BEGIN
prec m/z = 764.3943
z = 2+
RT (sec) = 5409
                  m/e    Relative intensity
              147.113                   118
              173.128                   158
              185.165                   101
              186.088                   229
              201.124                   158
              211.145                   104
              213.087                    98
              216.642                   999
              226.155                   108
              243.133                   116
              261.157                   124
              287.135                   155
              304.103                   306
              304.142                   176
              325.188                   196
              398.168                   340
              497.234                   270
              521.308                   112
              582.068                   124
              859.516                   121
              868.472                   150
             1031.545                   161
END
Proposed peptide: [Gln->pyro-Glu]-QTGQVYYAIFLNK
Assignment confidence: secure
PTMs: cyclisation to pyroglutamate on the N-terminus | Formula: C73H106N16O20 | Matched intensity: 31% | Cleavages seen: 6 of 12 | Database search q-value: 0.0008 | From protein: Laminin subunit alpha-2 (LAMA2, F1MMT2) | Order not fixed by the main ion series: Q1-T2, G3-Q4, Y6-I9, F10-L11
Explained peaks: 147.113 -> y1+, 213.087 -> b2+, 261.157 -> y2+, 287.135 -> TGQ internal, 398.168 -> b4+, 497.234 -> b5+, 521.308 -> y4+, 1031.545 -> y8+

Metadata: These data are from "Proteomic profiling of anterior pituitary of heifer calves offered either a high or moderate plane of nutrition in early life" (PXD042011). The sample was obtained from Bos taurus. Conditions of this sample: material: anterior pituitary; time: 21 weeks of age. Protease used: trypsin. Instrument used: Q Exactive HF. Fragmentation used: HCD.